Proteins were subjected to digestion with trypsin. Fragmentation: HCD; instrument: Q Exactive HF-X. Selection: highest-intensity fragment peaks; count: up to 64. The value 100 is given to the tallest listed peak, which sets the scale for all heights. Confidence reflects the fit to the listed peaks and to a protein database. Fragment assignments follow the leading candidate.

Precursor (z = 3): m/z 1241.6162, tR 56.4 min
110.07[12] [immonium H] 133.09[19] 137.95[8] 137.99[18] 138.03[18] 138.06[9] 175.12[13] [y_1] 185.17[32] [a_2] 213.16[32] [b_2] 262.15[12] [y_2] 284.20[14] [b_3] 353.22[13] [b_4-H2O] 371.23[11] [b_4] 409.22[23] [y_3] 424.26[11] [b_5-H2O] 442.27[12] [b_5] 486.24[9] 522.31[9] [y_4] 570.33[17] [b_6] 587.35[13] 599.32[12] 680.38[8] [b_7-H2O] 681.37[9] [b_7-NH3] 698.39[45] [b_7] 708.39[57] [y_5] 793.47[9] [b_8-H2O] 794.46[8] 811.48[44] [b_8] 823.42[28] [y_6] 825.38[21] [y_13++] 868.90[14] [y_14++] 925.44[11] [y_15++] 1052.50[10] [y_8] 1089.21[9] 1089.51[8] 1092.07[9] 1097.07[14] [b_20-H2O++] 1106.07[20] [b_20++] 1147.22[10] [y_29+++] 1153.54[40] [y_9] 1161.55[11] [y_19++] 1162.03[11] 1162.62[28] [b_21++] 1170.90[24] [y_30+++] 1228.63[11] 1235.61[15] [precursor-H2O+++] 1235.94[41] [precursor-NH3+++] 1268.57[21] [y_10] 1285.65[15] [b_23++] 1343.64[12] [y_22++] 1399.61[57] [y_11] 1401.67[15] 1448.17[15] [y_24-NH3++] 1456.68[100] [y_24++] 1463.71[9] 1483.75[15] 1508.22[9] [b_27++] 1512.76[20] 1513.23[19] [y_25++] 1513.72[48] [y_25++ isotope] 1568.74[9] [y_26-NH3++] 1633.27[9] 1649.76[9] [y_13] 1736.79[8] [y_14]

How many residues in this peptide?
32 amino acid residues.

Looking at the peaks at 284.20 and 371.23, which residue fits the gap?
Spacing 87.03 -> serine (S), residue mass 87.03.

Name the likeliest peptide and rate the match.
IVASAQQLPEHQVTNQELSHIMDTNDDWIFSR 0.99